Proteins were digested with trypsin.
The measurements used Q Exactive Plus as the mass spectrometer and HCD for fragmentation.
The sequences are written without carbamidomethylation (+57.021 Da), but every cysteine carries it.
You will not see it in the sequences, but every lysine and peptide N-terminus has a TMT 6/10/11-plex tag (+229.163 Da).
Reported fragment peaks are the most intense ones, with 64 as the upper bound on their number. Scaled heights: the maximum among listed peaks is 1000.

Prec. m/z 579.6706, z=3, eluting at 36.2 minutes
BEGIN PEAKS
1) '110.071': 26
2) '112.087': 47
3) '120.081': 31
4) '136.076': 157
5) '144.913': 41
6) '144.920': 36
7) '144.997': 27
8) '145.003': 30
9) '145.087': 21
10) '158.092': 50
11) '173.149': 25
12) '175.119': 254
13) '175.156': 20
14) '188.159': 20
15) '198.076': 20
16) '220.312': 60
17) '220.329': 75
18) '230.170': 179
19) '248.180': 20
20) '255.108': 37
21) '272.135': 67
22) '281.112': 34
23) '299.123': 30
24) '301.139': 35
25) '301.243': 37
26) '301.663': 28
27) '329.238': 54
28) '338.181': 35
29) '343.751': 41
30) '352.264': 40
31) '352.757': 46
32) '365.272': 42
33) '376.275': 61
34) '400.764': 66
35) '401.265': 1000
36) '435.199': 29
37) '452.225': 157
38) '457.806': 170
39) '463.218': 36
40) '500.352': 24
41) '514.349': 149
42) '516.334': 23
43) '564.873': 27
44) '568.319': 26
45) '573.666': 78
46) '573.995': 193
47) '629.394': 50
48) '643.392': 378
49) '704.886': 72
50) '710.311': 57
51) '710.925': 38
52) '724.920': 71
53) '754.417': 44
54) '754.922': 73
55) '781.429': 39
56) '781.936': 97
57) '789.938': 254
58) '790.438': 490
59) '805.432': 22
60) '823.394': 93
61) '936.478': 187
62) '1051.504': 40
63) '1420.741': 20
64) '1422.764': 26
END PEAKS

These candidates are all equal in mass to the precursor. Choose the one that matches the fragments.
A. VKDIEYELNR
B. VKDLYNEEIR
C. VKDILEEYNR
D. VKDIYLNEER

C (VKDILEEYNR). b and y ions matched to peaks: 12 for A, 10 for B, 15 for C and 10 for D.

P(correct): 0.99
Interpreted peaks: 175.119 y1; 145.087 y2^2; 452.225 y3; 710.311 y5; 823.394 y6; 936.478 y7; 1051.504 y8; 704.886 y9^2; 329.238 b1; 343.751 b2^2; 401.265 b3^2; 457.806 b4^2; 514.349 b5^2; 643.392 b7^2; 724.920 b8^2; 158.092 y1-NH3; 272.135 y2-NH3; 435.199 y3-NH3; 301.243 a1; 573.666 p-H2O^3; 573.995 p-NH3^3; 112.087 imm. R-NH3; 136.076 imm. Y; 230.170 intact tag